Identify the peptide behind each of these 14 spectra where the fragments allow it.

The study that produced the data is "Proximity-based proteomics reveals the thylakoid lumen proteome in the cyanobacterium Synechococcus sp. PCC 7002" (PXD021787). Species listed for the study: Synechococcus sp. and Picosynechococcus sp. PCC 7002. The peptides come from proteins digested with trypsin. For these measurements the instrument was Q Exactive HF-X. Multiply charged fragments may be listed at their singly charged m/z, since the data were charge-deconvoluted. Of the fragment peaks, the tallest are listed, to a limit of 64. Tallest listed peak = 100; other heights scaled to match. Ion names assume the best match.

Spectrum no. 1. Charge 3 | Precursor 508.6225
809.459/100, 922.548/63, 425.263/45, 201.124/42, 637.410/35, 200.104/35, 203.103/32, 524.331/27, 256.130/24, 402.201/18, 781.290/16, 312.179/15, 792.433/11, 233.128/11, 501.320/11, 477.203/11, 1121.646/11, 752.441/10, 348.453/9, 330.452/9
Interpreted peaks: 200.10 -> internal-AQ, 201.12 -> b_2, 203.10 -> internal-TT, 312.18 -> y_2, 402.20 -> internal-TTAQ, 425.26 -> y_3, 524.33 -> y_4, 637.41 -> y_5, 752.44 -> y_6, 792.43 -> y_7-NH3, 809.46 -> y_7, 922.55 -> y_8, 1121.65 -> y_10
Rank 1: SITTAQIGDLVLHR, 99%
Formula: C66H114N20O21
Calculated mass: 1522.8467 Da
Precursor mass error: -0.7 ppm
Explained intensity: 83%

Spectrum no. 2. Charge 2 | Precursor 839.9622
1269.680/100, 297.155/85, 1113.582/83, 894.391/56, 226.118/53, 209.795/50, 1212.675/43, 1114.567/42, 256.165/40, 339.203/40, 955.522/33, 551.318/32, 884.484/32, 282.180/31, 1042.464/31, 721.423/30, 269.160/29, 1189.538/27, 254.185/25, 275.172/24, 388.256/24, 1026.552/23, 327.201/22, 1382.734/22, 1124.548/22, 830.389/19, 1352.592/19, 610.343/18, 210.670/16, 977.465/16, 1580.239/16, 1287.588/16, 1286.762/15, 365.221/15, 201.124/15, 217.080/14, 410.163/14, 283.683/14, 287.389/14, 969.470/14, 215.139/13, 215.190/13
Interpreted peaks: 201.12 -> y_2-NH3, 226.12 -> b_3, 269.16 -> a_4, 275.17 -> y_3, 282.18 -> internal-PAI, 297.16 -> b_4, 339.20 -> internal-PAIG, 388.26 -> y_4, 551.32 -> y_5, 721.42 -> y_7, 884.48 -> y_8, 955.52 -> y_9, 1026.55 -> y_10, 1113.58 -> y_11, 1269.68 -> y_13
Rank 1: GAPAIGVSAAYGLYLGAK, 99%
Formula: C78H123N19O22
Calculated mass: 1677.9090 Da
Precursor mass error: +0.5 ppm
Explained intensity: 50%

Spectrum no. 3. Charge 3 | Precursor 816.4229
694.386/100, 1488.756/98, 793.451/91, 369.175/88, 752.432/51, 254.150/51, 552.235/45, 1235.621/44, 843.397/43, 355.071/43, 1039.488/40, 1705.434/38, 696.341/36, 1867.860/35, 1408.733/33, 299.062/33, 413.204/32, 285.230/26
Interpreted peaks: 413.20 -> b_8-H2O^2, 694.39 -> y_6, 696.34 -> b_7, 793.45 -> y_7, 843.40 -> b_8, 1235.62 -> y_11-NH3, 1408.73 -> y_13
Rank 1: STGAHLEFPVVGSDEKVAVFTTR, 60% or other, 40%

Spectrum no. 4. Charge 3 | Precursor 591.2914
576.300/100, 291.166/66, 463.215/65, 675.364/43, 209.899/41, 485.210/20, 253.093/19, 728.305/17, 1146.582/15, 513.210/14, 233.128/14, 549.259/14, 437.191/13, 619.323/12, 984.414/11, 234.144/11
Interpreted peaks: 234.14 -> y_2, 253.09 -> internal-DH, 291.17 -> y_3, 463.22 -> y_5, 513.21 -> internal-PYDH, 549.26 -> b_9^2, 576.30 -> y_6, 675.36 -> y_7, 1146.58 -> y_11
Rank 1: IPYDHSQQQVLGDGSK, 90%
Formula: C76H118N22O27
Calculated mass: 1770.8537 Da
Precursor mass error: -0.7 ppm
Explained intensity: 73%

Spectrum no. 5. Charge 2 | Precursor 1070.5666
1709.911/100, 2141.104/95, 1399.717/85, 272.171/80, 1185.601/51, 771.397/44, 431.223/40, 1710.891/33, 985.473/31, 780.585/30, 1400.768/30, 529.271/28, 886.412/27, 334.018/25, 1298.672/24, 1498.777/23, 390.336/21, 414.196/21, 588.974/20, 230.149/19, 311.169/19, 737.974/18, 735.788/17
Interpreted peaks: 230.15 -> b_2, 272.17 -> y_2, 311.17 -> internal-PNV, 414.20 -> b_4-NH3, 431.22 -> b_4, 529.27 -> y_5, 771.40 -> y_7, 886.41 -> y_8, 1185.60 -> y_11, 1298.67 -> y_12, 1399.72 -> y_13, 1709.91 -> y_16
Rank 1: TKSNPNVTLSLVDLEGAEPR, 90%
Formula: C91H154N26O33
Calculated mass: 2139.1172 Da
Precursor mass error: +0.7 ppm
Explained intensity: 61%

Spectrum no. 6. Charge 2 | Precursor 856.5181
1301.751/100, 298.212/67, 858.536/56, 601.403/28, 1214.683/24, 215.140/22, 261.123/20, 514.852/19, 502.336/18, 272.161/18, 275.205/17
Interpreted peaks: 272.16 -> internal-ISA, 275.21 -> y_2, 298.21 -> b_3, 502.34 -> y_4, 601.40 -> y_5, 858.54 -> y_8, 1301.75 -> y_12
Rank 1: IALLSDQISAVVLNKK, 90%
Formula: C77H138N20O23
Calculated mass: 1711.0244 Da
Precursor mass error: -1.6 ppm
Explained intensity: 78%

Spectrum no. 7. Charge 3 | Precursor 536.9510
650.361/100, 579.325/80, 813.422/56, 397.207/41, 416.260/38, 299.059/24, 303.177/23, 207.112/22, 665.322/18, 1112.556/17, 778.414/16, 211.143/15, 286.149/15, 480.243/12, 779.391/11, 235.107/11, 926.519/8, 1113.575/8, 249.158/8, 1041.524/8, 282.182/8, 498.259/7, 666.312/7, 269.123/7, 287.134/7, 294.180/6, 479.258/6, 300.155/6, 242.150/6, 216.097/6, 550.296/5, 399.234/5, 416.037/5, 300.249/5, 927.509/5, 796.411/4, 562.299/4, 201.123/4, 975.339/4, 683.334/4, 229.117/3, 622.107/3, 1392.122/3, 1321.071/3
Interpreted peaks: 201.12 -> internal-DI-CO, 207.11 -> internal-YA-CO, 211.14 -> internal-PI, 216.10 -> internal-NT, 229.12 -> internal-DI, 235.11 -> internal-YA, 242.15 -> internal-LQ, 269.12 -> b_3-H2O, 282.18 -> internal-PIA, 286.15 -> y_2-NH3, 287.13 -> b_3, 300.16 -> internal-IAD, 303.18 -> y_2, 397.21 -> internal-PIAD, 399.23 -> y_3-NH3, 416.26 -> y_3, 479.26 -> b_5-H2O, 480.24 -> b_5-NH3, 550.30 -> b_6-H2O, 562.30 -> y_4-NH3, 579.33 -> y_4, 650.36 -> y_5, 665.32 -> b_7-H2O, 666.31 -> b_7-NH3, 683.33 -> b_7, 778.41 -> b_8-H2O, 779.39 -> b_8-NH3, 796.41 -> b_8, 813.42 -> y_6, 1041.52 -> y_8
Rank 1: ANTPIADIYAYLQR, 99%
Formula: C73H113N19O22
Calculated mass: 1607.8308 Da
Precursor mass error: +0.3 ppm
Explained intensity: 84%

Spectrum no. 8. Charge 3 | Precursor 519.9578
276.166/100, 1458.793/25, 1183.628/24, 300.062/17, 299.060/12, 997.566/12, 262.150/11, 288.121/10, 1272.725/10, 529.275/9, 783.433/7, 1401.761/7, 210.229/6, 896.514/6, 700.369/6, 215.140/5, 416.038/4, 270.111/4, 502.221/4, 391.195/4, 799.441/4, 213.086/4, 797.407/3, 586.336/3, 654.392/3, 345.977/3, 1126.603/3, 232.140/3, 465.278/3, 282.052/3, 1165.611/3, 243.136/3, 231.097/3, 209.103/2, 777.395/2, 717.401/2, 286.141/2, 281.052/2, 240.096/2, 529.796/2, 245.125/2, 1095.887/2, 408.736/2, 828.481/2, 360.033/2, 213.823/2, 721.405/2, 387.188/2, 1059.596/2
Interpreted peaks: 213.09 -> internal-ET-H2O, 215.14 -> internal-TI, 231.10 -> internal-ET, 243.14 -> internal-IE, 276.17 -> y_2, 286.14 -> b_3, 387.19 -> b_4, 391.20 -> y_3, 408.74 -> y_7^2, 465.28 -> y_8^2, 529.28 -> y_4-H2O, 529.80 -> y_9^2, 586.34 -> y_10^2, 700.37 -> y_6-NH3, 717.40 -> y_6, 799.44 -> y_7-NH3, 1272.73 -> y_11, 1401.76 -> y_12, 1458.79 -> y_13
Rank 1: VGETIEIVGIRDTR, 99%
Formula: C66H116N20O23
Calculated mass: 1556.8522 Da
Precursor mass error: -0.4 ppm
Explained intensity: 54%

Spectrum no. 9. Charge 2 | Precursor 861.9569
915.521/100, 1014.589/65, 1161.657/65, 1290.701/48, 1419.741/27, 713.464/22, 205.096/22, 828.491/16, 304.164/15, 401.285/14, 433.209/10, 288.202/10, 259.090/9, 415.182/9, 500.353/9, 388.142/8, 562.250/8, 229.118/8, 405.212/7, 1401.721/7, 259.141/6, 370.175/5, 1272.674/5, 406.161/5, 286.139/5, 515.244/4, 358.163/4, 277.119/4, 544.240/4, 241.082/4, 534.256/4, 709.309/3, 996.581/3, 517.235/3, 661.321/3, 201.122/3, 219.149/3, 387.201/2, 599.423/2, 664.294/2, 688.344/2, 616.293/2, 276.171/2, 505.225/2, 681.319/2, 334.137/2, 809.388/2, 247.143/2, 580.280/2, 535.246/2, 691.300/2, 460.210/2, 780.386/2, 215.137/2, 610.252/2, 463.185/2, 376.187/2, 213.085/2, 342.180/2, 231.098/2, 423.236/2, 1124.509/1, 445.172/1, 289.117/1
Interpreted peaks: 201.12 -> internal-VE-CO, 205.10 -> b_2, 219.15 -> internal-FV-CO, 229.12 -> internal-VE, 231.10 -> internal-EE-CO, 241.08 -> internal-EE-H2O, 247.14 -> internal-FV, 259.09 -> internal-EE, 276.17 -> a_3, 277.12 -> internal-EF, 286.14 -> internal-GVE, 288.20 -> y_2, 304.16 -> b_3, 376.19 -> internal-EFV, 401.29 -> y_3, 405.21 -> a_4, 406.16 -> internal-EEF, 415.18 -> internal-GVEE, 433.21 -> b_4, 500.35 -> y_4, 505.23 -> internal-VEEF, 534.26 -> a_5, 544.24 -> b_5-H2O, 562.25 -> b_5, 599.42 -> y_5, 691.30 -> b_6-H2O, 713.46 -> y_6, 828.49 -> y_7, 915.52 -> y_8, 996.58 -> y_9-H2O, 1014.59 -> y_9, 1161.66 -> y_10, 1290.70 -> y_11, 1401.72 -> y_12-H2O, 1419.74 -> y_12
Rank 1: FGVEEFVSDNVVILR, 99%
Formula: C79H123N19O24
Calculated mass: 1721.8988 Da
Precursor mass error: +0.2 ppm
Explained intensity: 87%

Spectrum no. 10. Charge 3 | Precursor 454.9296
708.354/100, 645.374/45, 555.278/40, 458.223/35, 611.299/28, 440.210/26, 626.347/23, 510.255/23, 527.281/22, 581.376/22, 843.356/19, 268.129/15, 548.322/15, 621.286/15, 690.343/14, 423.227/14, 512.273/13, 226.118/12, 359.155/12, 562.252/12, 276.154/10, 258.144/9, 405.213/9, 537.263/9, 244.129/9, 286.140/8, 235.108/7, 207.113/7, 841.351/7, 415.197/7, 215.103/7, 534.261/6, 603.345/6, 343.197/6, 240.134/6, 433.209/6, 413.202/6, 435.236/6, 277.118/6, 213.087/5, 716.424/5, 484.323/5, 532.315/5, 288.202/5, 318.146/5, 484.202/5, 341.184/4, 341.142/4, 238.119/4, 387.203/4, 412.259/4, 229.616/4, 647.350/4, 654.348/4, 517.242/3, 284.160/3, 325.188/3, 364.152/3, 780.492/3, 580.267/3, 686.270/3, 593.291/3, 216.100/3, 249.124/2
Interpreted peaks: 258.14 -> y_5-NH3^2, 517.24 -> b_4-NH3, 532.32 -> y_5, 534.26 -> b_4, 603.35 -> y_6, 647.35 -> b_5, 716.42 -> y_7
Rank 1: KYNQILASQGLK, 90%
Formula: C61H103N17O18
Calculated mass: 1361.7667 Da
Precursor mass error: +0.2 ppm
Explained intensity: 5%

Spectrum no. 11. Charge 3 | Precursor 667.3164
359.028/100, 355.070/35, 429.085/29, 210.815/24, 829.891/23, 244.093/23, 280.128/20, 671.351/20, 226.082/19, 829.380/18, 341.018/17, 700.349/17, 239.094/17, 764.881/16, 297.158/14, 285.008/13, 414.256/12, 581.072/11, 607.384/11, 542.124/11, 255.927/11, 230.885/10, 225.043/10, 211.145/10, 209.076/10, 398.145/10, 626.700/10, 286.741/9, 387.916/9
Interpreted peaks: 226.08 -> b_2-H2O, 244.09 -> b_2, 671.35 -> y_5, 700.35 -> y_11^2, 764.88 -> y_12^2, 829.38 -> y_13^2
Rank 1: ENVEESNREELGYYIR, 90%
Formula: C85H130N24O32
Calculated mass: 1998.9283 Da
Precursor mass error: -0.5 ppm
Explained intensity: 21%

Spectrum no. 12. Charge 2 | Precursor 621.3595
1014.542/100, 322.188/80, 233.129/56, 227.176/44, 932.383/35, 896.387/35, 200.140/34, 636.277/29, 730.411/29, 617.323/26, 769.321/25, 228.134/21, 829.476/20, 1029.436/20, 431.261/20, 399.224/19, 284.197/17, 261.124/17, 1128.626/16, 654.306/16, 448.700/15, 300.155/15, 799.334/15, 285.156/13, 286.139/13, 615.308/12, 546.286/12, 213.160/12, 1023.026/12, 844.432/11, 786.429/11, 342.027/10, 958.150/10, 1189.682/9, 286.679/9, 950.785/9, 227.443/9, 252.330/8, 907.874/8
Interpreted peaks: 227.18 -> b_2, 284.20 -> b_3, 285.16 -> internal-NGL, 286.14 -> internal-GEV, 300.16 -> internal-LGE, 399.22 -> internal-LGEV, 431.26 -> y_4, 546.29 -> y_5, 617.32 -> y_6, 730.41 -> y_7, 829.48 -> y_8, 1128.63 -> y_11
Rank 1: ILGEVIADNGLK, 99%
Formula: C55H96N14O18
Calculated mass: 1240.7027 Da
Precursor mass error: +1.4 ppm
Explained intensity: 28%

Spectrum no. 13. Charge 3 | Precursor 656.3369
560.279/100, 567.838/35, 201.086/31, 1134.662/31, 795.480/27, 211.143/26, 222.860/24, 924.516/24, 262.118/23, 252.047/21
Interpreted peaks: 201.09 -> b_2, 211.14 -> internal-PL, 262.12 -> internal-FN, 567.84 -> y_9^2, 795.48 -> y_6, 924.52 -> y_7, 1134.66 -> y_9
Rank 1: EAFNNAADPLEKLEIHR, 90%
Formula: C86H135N25O28
Calculated mass: 1965.9908 Da
Precursor mass error: -1.0 ppm
Explained intensity: 58%

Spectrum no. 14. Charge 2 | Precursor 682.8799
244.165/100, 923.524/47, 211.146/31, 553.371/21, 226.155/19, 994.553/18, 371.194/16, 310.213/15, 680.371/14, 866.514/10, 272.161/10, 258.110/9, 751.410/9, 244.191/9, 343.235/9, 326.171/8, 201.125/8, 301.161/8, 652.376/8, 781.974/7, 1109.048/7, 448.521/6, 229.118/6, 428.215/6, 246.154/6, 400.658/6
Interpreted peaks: 201.13 -> internal-DL-CO, 211.15 -> internal-PL, 226.16 -> y_2-H2O, 229.12 -> internal-DL, 244.17 -> y_2, 272.16 -> a_3, 310.21 -> internal-PLV, 343.24 -> y_3, 371.19 -> b_4, 553.37 -> y_5, 866.51 -> y_9, 923.52 -> y_10, 994.55 -> y_11
Rank 1: ADLAAGGQGAPLVPK, 90%
Formula: C60H101N17O19
Calculated mass: 1363.7460 Da
Precursor mass error: -0.5 ppm
Explained intensity: 75%